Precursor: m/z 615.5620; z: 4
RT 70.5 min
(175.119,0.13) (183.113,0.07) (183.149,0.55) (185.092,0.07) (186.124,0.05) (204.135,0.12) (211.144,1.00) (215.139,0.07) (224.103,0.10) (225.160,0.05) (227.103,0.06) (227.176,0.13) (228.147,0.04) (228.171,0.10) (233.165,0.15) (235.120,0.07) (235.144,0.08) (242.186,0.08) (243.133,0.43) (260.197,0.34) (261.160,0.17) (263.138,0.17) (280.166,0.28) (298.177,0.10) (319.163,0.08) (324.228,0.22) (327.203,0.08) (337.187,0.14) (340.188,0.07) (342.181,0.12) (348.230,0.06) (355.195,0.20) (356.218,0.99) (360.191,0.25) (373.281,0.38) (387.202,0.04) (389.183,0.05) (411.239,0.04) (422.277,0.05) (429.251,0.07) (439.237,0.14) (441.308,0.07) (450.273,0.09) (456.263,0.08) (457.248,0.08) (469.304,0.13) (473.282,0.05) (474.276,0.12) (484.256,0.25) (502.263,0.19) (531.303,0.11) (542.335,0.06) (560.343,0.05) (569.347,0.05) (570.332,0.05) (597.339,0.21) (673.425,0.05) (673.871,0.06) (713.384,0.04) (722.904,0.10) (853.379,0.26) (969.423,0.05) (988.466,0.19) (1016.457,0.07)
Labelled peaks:
| m/z | ion |
|---|---|
| 204.135 | y2 +GK |
| 319.163 | y3 +D |
| 560.343 | y5 +LK |
| 673.425 | y6 +L |
| 673.871 | y13++ |
| 228.147 | b2 +AR |
| 1016.457 | b8 |
| 186.124 | y2-H2O |
| 429.251 | y4-H2O |
| 542.335 | y5-H2O |
Sequence: AREYFEGYPPSSPSFALLKDGK [0.90]
Mods: none; Calculated mass: 2458.2169 Da; Precursor error: +0.8 ppm; Share of listed intensity explained: 7%; Bonds covered: 7 of 21; Protein match: BrxA/BrxB family bacilliredoxin (BG04_1351, A0A0B6AMA7); Precursor neutral mass: 2458.219 Da; Residues whose order the peaks leave open: A1-R2, E3-Y8, P10-A16, L18-K19, G21-K22

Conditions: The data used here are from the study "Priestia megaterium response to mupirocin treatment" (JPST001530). Source species: Priestia megaterium NBRC 15308 = ATCC 14581. Proteomic analysis of Priestia megaterium cells on a Q Exactive mass spectrometer. Sample conditions: strain: NBRC 15308 (ATCC 14581). Proteins were proteolysed with trypsin. The experiment used Q Exactive as its mass spectrometer.